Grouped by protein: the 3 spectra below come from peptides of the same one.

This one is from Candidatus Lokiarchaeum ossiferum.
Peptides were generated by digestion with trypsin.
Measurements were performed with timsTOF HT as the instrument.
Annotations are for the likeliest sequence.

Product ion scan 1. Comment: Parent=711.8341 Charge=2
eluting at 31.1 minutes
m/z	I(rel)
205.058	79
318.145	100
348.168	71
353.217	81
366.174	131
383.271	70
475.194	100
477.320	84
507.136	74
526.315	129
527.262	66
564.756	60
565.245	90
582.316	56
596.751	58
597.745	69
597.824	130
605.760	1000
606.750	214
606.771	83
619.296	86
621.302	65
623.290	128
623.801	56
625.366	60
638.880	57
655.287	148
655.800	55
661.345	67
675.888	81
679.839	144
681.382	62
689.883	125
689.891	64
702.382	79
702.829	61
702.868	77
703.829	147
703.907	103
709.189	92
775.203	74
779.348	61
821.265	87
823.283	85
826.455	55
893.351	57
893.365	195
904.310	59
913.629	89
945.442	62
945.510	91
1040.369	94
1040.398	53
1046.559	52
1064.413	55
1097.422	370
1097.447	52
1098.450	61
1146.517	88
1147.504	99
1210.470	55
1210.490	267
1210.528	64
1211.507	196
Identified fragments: {"y5+": 619.296, "y7+": 893.365, "y8+": 1040.398, "y9+": 1097.422, "y10+": 1210.490, "y10++": 605.760, "y11++": 655.287, "b4+": 383.271, "b10+": 1147.504, "y10-H2O++": 596.751, "y11-CH4SO++": 623.290, "precursor-H2O++": 702.829, "int(IGM(+15.99))": 318.145}
Call: IVIGM(+15.99)NC(+57.02)DDIEK (prob. 99%)

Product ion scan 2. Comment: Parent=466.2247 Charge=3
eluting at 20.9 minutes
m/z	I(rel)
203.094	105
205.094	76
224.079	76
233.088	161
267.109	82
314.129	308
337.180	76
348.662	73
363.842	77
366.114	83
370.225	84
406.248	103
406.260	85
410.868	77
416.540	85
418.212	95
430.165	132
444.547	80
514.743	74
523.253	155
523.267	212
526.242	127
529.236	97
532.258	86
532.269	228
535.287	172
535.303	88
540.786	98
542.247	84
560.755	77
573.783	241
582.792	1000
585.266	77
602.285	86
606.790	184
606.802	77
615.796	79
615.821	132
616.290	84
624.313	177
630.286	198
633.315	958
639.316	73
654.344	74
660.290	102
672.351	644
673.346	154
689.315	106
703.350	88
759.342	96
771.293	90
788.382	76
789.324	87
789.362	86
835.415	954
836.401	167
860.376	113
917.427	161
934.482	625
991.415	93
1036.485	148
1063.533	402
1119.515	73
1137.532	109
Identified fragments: {"y3+": 406.248, "y4+": 535.287, "y5+": 672.351, "y6+": 835.415, "y6++": 418.212, "y7+": 934.482, "y8+": 1063.533, "y8++": 532.269, "y9++": 582.792, "y10++": 633.315, "b8+": 991.415, "y5-H2O+": 654.344, "y8-H2O++": 523.267, "y9-H2O++": 573.783, "y10-H2O++": 624.313, "int(HE)": 267.109, "int(HEMK)": 526.242}
Call: MTTEVYHEMKK (prob. 99%)

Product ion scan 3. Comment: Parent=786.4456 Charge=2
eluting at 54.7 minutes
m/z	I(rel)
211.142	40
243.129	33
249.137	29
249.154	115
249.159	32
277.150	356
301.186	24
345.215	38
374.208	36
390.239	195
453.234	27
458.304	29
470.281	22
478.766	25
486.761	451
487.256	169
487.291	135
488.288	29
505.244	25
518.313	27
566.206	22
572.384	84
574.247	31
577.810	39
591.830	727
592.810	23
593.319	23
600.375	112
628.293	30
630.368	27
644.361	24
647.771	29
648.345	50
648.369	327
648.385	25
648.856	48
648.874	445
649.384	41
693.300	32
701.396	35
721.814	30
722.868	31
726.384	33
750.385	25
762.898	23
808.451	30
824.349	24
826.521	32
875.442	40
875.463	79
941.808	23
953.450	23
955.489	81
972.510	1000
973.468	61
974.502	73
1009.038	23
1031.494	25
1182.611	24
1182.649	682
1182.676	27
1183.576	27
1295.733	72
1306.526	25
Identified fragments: {"y5+": 488.288, "y7+": 701.396, "y9+": 875.463, "y10+": 972.510, "y10++": 486.761, "y12+": 1182.649, "y12++": 591.830, "y13+": 1295.733, "y13++": 648.369, "b2+": 277.150, "b3+": 390.239, "b4+": 487.291, "b5+": 600.375, "y10-NH3+": 955.489, "a2+": 249.159, "a5+": 572.384, "y13++ iso1": 648.874}
Call: YLLPIPSSNVLNGGK (prob. 99%)

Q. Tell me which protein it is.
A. Enolase (eno, A0ABY6HQ76).

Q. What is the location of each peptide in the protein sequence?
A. IVIGMNCDDIEK (78-89), YLLPIPSSNVLNGGK (146-160), MTTEVYHEMKK (187-197).

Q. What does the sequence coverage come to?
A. 38 of 436 residues (9%).